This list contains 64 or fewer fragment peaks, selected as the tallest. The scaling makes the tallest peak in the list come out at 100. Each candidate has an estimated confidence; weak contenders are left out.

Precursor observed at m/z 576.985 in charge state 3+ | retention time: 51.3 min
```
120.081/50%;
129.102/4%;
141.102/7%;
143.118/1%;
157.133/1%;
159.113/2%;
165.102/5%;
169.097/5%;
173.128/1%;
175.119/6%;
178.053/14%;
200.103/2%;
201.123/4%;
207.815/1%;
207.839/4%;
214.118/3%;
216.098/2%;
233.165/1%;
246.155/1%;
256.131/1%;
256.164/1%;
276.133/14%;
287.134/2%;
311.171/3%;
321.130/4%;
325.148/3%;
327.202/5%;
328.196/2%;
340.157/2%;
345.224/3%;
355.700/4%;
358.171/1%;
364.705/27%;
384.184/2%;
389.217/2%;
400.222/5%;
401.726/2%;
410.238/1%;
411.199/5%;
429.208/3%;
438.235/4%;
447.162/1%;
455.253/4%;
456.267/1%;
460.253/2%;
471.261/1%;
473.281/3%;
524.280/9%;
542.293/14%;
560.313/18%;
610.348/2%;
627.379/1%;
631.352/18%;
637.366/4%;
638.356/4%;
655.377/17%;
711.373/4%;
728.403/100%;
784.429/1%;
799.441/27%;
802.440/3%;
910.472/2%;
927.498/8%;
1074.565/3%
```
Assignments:
* 175.119 = y1
* 246.155 = y2
* 345.224 = y3
* 473.281 = y4
* 560.313 = y5
* 631.352 = y6
* 728.403 = y7
* 364.705 = y7++
* 799.441 = y8
* 927.498 = y9
* 1074.565 = y10
* 201.123 = b2
* 400.222 = b4
* 471.261 = b5
* 542.293 = b6
* 655.377 = b7
* 802.440 = b8
* 328.196 = y3-NH3
* 711.373 = y7-NH3
* 355.700 = y7-H2O++
* 910.472 = y9-NH3
* 311.171 = b3-H2O
* 524.280 = b6-H2O
* 637.366 = b7-H2O
* 638.356 = b7-NH3
* 784.429 = b8-H2O
* 173.128 = a2
* 627.379 = a7
* 141.102 = internal AP-CO
* 169.097 = internal AP
* 200.103 = internal QA
* 214.118 = internal AAA
* 216.098 = internal SQ
* 256.131 = internal PAS
* 256.164 = internal AAL
* 276.133 = internal FQ
* 287.134 = internal SQA
* 327.202 = internal AAAL
* 358.171 = internal SQAA
* 384.184 = internal PASQ
* 389.217 = internal LFQ
* 460.253 = internal ALFQ
* 120.081 = Imm-F
Assignment: LSQAAALFQAPASQVAR, probability 99%
Chemical formula: C76H125N23O23; Calculated monoisotopic mass: 1727.9319 Da; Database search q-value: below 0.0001; Stretches of unproven order: L1-S2, Q3-A4

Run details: Material from Amycolatopsis mediterranei S699 was analysed. The enzyme used for digestion was trypsin. Instrument = Q Exactive.